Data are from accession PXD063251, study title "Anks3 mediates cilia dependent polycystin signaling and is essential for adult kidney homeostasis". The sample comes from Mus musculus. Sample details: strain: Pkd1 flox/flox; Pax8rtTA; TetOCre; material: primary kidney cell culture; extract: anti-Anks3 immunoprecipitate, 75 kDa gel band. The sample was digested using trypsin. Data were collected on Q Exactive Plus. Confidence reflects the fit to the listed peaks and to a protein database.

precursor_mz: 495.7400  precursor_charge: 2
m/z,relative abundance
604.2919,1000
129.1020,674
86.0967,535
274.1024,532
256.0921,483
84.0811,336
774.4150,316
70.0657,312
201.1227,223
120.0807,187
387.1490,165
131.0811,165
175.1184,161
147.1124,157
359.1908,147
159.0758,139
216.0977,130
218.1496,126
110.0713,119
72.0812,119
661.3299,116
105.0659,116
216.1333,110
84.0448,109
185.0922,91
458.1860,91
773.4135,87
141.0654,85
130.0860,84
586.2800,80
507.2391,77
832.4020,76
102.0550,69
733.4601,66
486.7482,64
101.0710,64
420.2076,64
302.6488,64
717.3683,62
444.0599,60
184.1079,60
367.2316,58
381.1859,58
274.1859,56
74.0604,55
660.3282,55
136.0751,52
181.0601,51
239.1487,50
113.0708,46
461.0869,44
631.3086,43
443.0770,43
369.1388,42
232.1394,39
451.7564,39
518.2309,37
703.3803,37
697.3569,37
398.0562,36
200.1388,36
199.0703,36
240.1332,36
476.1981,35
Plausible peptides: {"ASDIPSSDAK": "99%"}
Modified residues: none; Formula: C40H67N11O18; Theoretical neutral mass: 989.4666 Da; Precursor mass error: -1.1 ppm; Intensity explained: 66%; Bond coverage: 7 of 9; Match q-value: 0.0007; Species: Mus musculus; Precursor neutral mass: 989.465 Da
Ions assigned: y1 at 147.1124, y2 at 218.1496, y4 at 420.2076, y5 at 507.2391, y6 at 604.2919, y6(2+) at 302.6488, y7 at 717.3683, y7(2+) at 359.1908, y8 at 832.4020, b2 at 159.0758, b3 at 274.1024, y1-18 at 129.1020, y1-17 at 130.0860, y2-18 at 200.1388, y2-17 at 201.1227, y6-18 at 586.2800, b2-18 at 141.0654, b3-18 at 256.0921, a2 at 131.0811, internal-PS at 185.0922, internal-PSSD at 387.1490, internal-PSSDA at 458.1860, Imm-P at 70.0657, Imm-K-17 at 84.0811, Imm-L/I at 86.0967